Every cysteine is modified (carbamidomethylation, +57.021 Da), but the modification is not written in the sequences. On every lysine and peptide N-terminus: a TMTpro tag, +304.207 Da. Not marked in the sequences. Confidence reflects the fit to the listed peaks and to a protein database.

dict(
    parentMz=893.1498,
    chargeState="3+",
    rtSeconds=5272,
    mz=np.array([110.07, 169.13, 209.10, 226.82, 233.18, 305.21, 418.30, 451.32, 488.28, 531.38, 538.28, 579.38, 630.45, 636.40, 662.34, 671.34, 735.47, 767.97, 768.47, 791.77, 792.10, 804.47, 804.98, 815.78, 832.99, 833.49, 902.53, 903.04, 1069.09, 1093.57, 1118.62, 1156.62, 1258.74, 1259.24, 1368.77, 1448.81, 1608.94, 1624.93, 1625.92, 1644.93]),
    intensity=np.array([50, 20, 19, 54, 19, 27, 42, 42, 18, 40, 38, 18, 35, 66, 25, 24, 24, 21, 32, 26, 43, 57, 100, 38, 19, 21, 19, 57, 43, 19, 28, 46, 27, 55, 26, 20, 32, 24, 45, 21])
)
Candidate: VESDLSSAFTMASAGALVGGAK
Confidence in the match: low, 60%
Alternative assignments: anything else - low, 40%
Measured neutral mass: 2676.428 Da
Fragment ions: 305.21 is tag ion, 451.32 is y_1, 579.38 is y_3, 636.40 is y_4, 735.47 is y_5, 1093.57 is b_8

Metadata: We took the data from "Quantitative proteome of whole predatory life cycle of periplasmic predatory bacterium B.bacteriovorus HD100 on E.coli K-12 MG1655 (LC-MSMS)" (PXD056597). The sample analysed here came from Bdellovibrio bacteriovorus HD100. Conditions of this sample: strain: HD100 and K-12 MG1655; material: cell pellet; genotype: wild type; medium: Ca/HEPES buffer. Enzyme: trypsin. The mass spectrometer was Orbitrap Fusion Lumos.